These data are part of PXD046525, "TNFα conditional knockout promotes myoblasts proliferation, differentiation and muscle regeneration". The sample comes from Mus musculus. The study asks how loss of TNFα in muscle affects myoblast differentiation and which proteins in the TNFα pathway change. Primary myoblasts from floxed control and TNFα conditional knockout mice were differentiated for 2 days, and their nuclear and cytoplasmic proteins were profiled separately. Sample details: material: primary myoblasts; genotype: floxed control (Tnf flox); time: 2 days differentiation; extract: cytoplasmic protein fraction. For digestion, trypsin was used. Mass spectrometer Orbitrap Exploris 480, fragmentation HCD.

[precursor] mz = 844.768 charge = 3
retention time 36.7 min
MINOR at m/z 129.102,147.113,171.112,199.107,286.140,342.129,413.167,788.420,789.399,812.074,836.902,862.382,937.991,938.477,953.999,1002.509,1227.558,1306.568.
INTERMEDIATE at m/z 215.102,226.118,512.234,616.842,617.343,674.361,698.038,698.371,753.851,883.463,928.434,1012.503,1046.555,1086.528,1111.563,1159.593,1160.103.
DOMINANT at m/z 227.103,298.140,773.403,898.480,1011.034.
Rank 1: VDPEAPQPTHIDVHIHQESALAK [90%]
Modifications: none
Chemical formula: C111H174N32O36
Explained intensity: 74%
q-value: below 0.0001
Protein's organism: Mus musculus
Residues the ladder does not order: V1-D2, P3-E4, P6-Q7, P8-I11, V13-I15, H16-A22
Ion assignments: 147.113 = y1 | 883.463 = y8 | 616.842 = y11(2+) | 674.361 = y12(2+) | 898.480 = y16(2+) | 1011.034 = y18(2+) | 1046.555 = y19(2+) | 1159.593 = y21(2+) | 773.403 = y21(3+) | 215.102 = b2 | 512.234 = b5 | 129.102 = y1-H2O | 953.999 = y17-NH3(2+) | 1002.509 = y18-NH3(2+) | 171.112 = PT-CO internal | 199.107 = PT internal | 226.118 = PQ internal | 227.103 = PE internal | 298.140 = PEA internal | 342.129 = DPE internal | 413.167 = DPEA internal | 617.343 = y11(2+) isotope | 1160.103 = y21(2+) isotope